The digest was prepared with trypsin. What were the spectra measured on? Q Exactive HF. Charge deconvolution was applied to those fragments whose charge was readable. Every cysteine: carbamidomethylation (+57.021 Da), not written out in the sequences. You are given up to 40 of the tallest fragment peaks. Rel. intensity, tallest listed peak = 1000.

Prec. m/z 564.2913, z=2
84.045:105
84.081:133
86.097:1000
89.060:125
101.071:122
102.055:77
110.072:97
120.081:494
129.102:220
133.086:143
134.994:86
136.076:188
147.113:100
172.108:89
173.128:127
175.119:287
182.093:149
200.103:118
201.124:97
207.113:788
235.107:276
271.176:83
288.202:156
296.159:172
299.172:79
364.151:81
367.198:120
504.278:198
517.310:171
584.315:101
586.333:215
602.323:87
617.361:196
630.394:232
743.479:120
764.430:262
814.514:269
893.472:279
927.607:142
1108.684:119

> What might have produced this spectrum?
SFEFLSELR 99%

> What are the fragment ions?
[(84.045, "imm. E-H2O"), (86.097, "imm. L/I"), (102.055, "imm. E"), (120.081, "imm. F"), (173.128, "LS-CO internal"), (175.119, "y1+"), (201.124, "LS internal"), (207.113, "a2+"), (235.107, "b2+"), (271.176, "y2-NH3+"), (288.202, "y2+"), (364.151, "b3+"), (504.278, "y4+"), (617.361, "y5+"), (764.430, "y6+"), (893.472, "y7+")]

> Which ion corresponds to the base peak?
Assignment for m/z 86.097: imm. L/I, i.e. the immonium ion of leucine or isoleucine.

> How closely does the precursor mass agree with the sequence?
Computed m/z 564.2902, giving +1.9 ppm error.

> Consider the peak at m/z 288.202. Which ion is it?
The peak at m/z 288.202 belongs to y2+, i.e. the last 2 residues (LR), charge 1+.

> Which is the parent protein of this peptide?
Vacuolar cation-transporting ATPase YPK9 (YPK9, Q12697, Saccharomyces cerevisiae), residues 931 to 939.